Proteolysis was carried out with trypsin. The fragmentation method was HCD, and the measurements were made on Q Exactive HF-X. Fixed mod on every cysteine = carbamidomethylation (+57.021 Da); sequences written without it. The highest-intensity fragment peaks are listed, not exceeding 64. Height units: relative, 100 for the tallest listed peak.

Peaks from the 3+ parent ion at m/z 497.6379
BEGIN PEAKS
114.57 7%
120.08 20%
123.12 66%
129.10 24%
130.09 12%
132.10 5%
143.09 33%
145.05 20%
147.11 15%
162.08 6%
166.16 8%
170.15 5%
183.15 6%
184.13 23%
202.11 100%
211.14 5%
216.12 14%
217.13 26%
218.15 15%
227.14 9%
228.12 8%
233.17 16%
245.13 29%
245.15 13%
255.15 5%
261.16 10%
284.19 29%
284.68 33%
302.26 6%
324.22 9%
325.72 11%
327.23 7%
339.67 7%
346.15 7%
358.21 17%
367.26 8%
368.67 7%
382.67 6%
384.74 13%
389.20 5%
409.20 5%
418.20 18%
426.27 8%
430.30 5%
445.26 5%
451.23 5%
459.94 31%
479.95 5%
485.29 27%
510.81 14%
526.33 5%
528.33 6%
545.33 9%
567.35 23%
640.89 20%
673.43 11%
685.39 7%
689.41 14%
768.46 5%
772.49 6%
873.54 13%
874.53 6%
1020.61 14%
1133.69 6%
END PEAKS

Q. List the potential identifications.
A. IPFLFTVKDLVAK - 0.99

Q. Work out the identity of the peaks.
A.
m/z 120.08: imm(F)
m/z 129.10: y(1)-H2O
m/z 130.09: y(1)-NH3
m/z 147.11: y(1)
m/z 183.15: a(2)
m/z 211.14: b(2)
m/z 218.15: y(2)
m/z 358.21: b(3)
m/z 430.30: y(4)
m/z 459.94: y(12)^3
m/z 510.81: y(9)^2
m/z 545.33: y(5)
m/z 567.35: y(10)^2
m/z 640.89: y(11)^2
m/z 673.43: y(6)
m/z 689.41: y(12)^2
m/z 772.49: y(7)
m/z 873.54: y(8)
m/z 1020.61: y(9)
m/z 1133.69: y(10)